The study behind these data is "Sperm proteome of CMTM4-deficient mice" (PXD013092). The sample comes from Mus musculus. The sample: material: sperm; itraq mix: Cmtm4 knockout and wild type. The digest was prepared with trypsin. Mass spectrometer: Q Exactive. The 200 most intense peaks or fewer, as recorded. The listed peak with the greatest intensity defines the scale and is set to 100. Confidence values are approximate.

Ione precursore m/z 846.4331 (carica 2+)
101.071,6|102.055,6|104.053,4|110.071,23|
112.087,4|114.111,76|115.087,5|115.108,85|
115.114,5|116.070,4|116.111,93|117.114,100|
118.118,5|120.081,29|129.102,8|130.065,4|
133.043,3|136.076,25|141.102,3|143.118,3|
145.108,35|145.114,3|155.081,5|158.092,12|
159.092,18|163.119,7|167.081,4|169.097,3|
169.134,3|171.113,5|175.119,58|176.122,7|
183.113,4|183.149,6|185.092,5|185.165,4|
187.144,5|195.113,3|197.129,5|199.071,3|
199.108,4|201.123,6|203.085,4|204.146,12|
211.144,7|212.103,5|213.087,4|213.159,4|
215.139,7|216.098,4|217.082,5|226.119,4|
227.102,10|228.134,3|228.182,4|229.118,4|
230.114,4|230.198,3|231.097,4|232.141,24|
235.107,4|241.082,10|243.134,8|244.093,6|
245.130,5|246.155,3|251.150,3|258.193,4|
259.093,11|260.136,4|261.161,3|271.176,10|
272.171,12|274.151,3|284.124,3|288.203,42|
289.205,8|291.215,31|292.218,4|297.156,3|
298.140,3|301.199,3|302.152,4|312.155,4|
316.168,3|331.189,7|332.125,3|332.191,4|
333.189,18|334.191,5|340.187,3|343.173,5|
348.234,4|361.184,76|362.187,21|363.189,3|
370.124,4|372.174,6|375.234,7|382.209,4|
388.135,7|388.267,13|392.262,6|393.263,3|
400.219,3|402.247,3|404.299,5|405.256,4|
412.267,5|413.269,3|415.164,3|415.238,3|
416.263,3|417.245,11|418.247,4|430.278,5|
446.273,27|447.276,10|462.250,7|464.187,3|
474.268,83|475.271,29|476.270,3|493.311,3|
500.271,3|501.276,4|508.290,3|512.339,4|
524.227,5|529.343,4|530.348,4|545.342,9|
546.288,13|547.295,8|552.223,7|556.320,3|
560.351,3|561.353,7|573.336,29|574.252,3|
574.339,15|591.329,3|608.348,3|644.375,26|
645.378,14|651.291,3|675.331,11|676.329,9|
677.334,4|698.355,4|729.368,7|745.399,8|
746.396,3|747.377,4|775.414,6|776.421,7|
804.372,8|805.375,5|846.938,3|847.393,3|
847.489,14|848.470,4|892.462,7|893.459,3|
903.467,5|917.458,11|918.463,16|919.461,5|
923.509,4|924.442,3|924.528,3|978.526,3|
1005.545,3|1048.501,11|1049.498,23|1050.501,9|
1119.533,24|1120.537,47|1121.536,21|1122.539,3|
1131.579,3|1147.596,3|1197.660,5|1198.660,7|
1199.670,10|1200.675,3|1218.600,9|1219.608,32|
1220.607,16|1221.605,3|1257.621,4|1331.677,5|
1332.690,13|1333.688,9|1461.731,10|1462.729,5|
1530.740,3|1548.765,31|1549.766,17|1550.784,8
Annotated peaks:
102.055 → Imm-E
104.053 → Imm-M
112.087 → Imm-R-NH3
114.111 → tag reporter
115.108 → tag reporter
115.114 → tag reporter
116.111 → tag reporter
117.114 → tag reporter
118.118 → tag reporter isotope
143.118 → VA-CO internal
145.108 → whole tag
158.092 → y1-NH3
171.113 → VA internal
175.119 → y1
176.122 → y1 isotope
185.165 → LV-CO internal
203.085 → AM internal
204.146 → a1
213.159 → LV internal
215.139 → EL-CO internal
231.097 → EE-CO internal
232.141 → b1
241.082 → EE-H2O internal
243.134 → EL internal
245.130 → ML internal
259.093 → EE internal
271.176 → y2-NH3
288.203 → y2
289.205 → y2 isotope
302.152 → VAM internal
316.168 → AML internal
333.189 → a2
334.191 → a2 isotope
343.173 → b2-H2O
361.184 → b2
362.187 → b2 isotope
363.189 → b2 2nd isotope
370.124 → EEE-H2O internal
372.174 → LEE internal
388.135 → EEE internal
400.219 → y3-NH3
415.238 → LVAM internal
417.245 → y3
418.247 → y3 isotope
446.273 → a3
447.276 → a3 isotope
474.268 → b3
475.271 → b3 isotope
476.270 → b3 2nd isotope
545.342 → a4
546.288 → y4
547.295 → y4 isotope
573.336 → b4
574.339 → b4 isotope
644.375 → b5
645.378 → b5 isotope
675.331 → y5
676.329 → y5 isotope
677.334 → y5 2nd isotope
775.414 → b6
804.372 → y6
805.375 → y6 isotope
917.458 → y7
1048.501 → y8
1119.533 → y9
1218.600 → y10
1257.621 → b10-H2O
1331.677 → y11
Match: [iTRAQ4plex]-SELVAMLEEEELR
How sure: 99%
Modified residues: an iTRAQ 4-plex tag on the N-terminus; Formula: C69[13C]3H122N17[15N]O26S; Calculated monoisotopic mass: 1690.8569 Da; Error: -3.1 ppm; Explained intensity: 57%; Cleavages seen: 12 of 12; Protein: ADP-ribosylation factor-like protein 1 (Arl1, P61211); Species: Mus musculus